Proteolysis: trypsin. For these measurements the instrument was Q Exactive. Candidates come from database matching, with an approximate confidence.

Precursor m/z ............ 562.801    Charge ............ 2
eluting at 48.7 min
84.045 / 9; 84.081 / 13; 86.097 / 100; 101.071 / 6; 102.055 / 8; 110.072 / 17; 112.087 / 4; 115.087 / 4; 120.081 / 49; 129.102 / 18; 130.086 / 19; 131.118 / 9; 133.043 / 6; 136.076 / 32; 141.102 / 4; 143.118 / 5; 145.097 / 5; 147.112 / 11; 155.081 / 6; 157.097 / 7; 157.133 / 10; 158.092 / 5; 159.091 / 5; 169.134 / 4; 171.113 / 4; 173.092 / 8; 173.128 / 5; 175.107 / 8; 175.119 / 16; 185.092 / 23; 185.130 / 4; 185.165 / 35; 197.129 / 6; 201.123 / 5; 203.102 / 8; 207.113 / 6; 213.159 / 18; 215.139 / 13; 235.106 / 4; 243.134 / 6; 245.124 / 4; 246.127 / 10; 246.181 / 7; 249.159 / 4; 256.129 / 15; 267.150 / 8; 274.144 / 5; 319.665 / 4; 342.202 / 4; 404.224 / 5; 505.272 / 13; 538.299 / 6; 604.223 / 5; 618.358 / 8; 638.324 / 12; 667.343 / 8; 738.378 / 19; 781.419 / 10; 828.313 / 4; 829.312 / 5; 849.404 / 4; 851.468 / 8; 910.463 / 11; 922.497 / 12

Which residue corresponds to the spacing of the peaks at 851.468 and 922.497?
The gap amounts to 71.029; the matching residue is alanine (A) at residue mass 71.037.

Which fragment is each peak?
imm. E-H2O 84.045, imm. L/I 86.097, imm. E 102.055, imm. R-NH3 112.087, imm. Y 136.076, y1-NH3 158.092, a2 175.107, y1 175.119, b2-H2O 185.092, b2 203.102, y2-NH3 245.124, b3-H2O 256.129, b3 274.144, y4 538.299, y5 667.343, y6 738.378, y7 851.468, y8 922.497

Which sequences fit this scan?
TTAIAELYSR
Est. probability: 99%